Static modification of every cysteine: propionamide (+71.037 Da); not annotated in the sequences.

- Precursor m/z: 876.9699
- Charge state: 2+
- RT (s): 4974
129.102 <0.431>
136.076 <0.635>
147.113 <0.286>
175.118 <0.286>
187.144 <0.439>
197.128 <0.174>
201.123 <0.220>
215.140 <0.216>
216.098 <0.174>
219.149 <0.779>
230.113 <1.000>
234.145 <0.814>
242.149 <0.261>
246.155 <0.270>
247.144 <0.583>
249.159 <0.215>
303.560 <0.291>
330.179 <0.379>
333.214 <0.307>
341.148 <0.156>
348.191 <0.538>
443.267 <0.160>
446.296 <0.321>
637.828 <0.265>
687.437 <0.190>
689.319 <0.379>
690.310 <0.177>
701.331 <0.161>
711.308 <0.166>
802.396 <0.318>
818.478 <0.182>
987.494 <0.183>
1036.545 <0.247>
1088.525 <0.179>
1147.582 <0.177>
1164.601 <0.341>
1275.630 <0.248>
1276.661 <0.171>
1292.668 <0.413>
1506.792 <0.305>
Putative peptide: FVTLQQWMLQLMSK (0.90)
Mods: none; Formula: C81H129N19O20S2; Matched intensity: 56%; Bond coverage: 9 of 13; Order not shown by the fragments: F1-V2, W7-L9, L11-M12
Peak labels: y1-18 = 129.102; y1 = 147.113; TL-28 internal = 187.144; TL-18 internal = 197.128; VT internal = 201.123; TL internal = 215.140; a2 = 219.149; y2 = 234.145; LQ internal = 242.149; b2 = 247.144; b3-18 = 330.179; b3 = 348.191; b4-18 = 443.267; y10-18^2+ = 637.828; y8 = 1036.545; b9 = 1147.582; y9 = 1164.601; b10 = 1275.630; y10 = 1292.668; y12 = 1506.792

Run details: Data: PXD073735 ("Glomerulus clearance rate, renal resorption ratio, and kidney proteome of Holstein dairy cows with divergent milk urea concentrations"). The sample was sourced from Bos taurus. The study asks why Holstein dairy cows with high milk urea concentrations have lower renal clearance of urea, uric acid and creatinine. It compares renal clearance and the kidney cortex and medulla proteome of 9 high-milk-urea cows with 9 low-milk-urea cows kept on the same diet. Sample details: strain: German Holstein; material: kidney cortex and medulla; medium: total mixed ration, 15% crude protein. Cleaved with trypsin. Spectrometer: Q Exactive HF.